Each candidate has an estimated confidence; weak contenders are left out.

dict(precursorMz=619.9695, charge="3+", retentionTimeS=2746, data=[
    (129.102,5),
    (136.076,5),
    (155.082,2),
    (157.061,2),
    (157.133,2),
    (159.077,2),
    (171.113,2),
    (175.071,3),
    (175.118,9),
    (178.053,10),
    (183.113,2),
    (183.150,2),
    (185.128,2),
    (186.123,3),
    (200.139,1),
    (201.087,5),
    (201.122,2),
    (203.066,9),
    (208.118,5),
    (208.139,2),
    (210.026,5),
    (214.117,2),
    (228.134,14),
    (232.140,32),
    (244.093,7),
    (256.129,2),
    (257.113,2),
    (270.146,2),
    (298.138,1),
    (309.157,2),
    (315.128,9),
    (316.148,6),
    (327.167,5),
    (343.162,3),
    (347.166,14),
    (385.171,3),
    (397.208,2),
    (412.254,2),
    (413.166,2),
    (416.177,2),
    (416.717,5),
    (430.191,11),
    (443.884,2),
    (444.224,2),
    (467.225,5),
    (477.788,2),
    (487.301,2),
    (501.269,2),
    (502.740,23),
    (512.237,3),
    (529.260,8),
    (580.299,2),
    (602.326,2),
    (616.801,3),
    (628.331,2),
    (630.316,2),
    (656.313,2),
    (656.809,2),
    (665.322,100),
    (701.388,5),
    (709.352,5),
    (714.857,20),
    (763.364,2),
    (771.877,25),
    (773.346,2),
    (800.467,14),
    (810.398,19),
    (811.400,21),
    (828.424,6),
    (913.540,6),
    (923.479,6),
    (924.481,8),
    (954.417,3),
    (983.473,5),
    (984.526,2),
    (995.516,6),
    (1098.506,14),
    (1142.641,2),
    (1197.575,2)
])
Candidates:
  SDLNVPLDGDRITDDGR 99%
PTMs: none
Formula: C75H124N24O31
Monoisotopic mass: 1856.8864 Da
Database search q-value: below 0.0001
Protein match: Phosphoglycerate kinase (pgk, A0A9R0NVD3)
Location: 23-39
Species: Amycolatopsis mediterranei
Residues whose order the peaks leave open: S1-D2, L7-D8, G9-D10, R11-D14
Fragment annotation: 665.322 y12++; 232.140 y2; 771.877 y14++; 502.740 y9++; 714.857 y13++; 228.134 int. LN; 347.166 y3; 430.191 b4; 175.118 y1; 203.066 b2; 529.260 b5; 828.424 y15++; 316.148 b3; 416.717 y7++; 616.801 y11++; 512.237 b5-NH3; 175.071 a2; 186.123 int. NV-CO; 343.162 int. DLN; 763.364 y14-NH3++; 501.269 a5; 656.809 y12-NH3++; 656.313 y12-H2O++; 413.166 b4-NH3; 214.117 int. NV; 298.138 b3-H2O; 200.139 int. LN-CO

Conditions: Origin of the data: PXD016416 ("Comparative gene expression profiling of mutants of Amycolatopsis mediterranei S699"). The sample originates from Amycolatopsis mediterranei S699. Sample details: material: cells. The digestion used trypsin. Instrument for these spectra: Q Exactive.